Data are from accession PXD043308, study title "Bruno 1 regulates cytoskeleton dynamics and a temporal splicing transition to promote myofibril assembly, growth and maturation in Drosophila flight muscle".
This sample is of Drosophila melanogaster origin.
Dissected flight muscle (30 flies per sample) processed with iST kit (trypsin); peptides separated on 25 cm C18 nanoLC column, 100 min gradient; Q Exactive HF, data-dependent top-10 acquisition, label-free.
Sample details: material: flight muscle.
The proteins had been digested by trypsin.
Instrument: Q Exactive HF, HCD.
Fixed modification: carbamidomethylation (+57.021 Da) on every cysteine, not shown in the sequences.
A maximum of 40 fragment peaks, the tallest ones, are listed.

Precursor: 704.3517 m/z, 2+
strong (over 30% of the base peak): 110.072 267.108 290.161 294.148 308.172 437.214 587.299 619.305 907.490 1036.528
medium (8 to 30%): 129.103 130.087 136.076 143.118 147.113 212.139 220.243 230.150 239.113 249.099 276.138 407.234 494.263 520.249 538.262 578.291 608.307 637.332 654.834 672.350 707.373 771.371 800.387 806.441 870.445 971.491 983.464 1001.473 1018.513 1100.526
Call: GIHETVYNSIM[Oxidation]K, probability 0.99
Molecular formula: C61H98N16O20S | Theoretical neutral mass: 1406.6864 Da | Precursor mass error: +1.7 ppm | Intensity explained: 94% | Bond coverage: 10 of 11 | Neutral mass: 1406.689 Da | Order taken from the database: G1-I2
Fragment matches:
110.07,immonium H
129.10,y1-H2O
130.09,y1-NH3
136.08,immonium Y
143.12,a2
147.11,y1
230.15,y2-CH4SO
239.11,internal-HE-CO
249.10,internal-HE-H2O
267.11,internal-HE
276.14,y2-H2O
290.16,b3-H2O
294.15,y2
308.17,b3
407.23,y3
437.21,b4
494.26,y4
520.25,b5-H2O
538.26,b5
587.30,y10-CH4SO^2
608.31,y5
619.31,y10^2
637.33,b6
672.35,precursor-CH4SO^2
707.37,y6-CH4SO
771.37,y6
800.39,b7
806.44,y7-CH4SO
870.45,y7
907.49,y8-CH4SO
971.49,y8
983.46,b9-H2O
1001.47,b9
1036.53,y9-CH4SO
1100.53,y9